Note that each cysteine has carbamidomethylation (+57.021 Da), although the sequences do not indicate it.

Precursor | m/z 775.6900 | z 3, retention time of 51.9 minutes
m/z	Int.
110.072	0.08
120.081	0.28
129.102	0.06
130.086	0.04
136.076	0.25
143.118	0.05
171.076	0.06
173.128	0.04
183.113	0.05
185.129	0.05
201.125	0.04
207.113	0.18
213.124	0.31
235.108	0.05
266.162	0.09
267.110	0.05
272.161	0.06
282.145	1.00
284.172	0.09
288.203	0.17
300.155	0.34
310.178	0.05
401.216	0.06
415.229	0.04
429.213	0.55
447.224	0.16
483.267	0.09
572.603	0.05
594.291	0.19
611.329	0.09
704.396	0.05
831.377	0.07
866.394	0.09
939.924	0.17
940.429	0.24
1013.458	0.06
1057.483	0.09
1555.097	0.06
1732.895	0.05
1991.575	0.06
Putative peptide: (+42.01)-GLSFFAFEHSEEYQQAQHK 90%
PTMs: acetylation on the N-terminus | Error: -0.7 ppm | Matched intensity: 85% | Bond coverage: 7 of 18 | Protein: Ribosome quality control complex subunit TCF25 (TCF25, Q9BQ70) | Measured neutral mass: 2324.048 Da | Order not fixed by the main ion series: G1-L2, A6-Q14, A16-Q17, H18-K19
Assigned peaks:
m/z 282.145: b3-18
m/z 429.213: b4-18
m/z 300.155: b3
m/z 213.124: b2
m/z 120.081: imm F
m/z 136.076: imm Y
m/z 940.429: y15^2+i
m/z 594.291: b5
m/z 207.113: int SF-28
m/z 939.924: y15^2
m/z 447.224: b4
m/z 284.172: y2
m/z 483.267: y4
m/z 866.394: y14^2
m/z 611.329: y5
m/z 266.162: y2-18
m/z 110.072: imm H
m/z 129.102: y1-18
m/z 272.161: a3
m/z 1013.458: y16^2
m/z 183.113: int LS-18
m/z 235.108: int SF
m/z 185.129: a2
m/z 267.110: int EH
m/z 201.125: int LS
m/z 130.086: y1-17
m/z 173.128: int LS-28

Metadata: Taxonomy: Homo sapiens. Digested with trypsin. Which fragmentation method? HCD.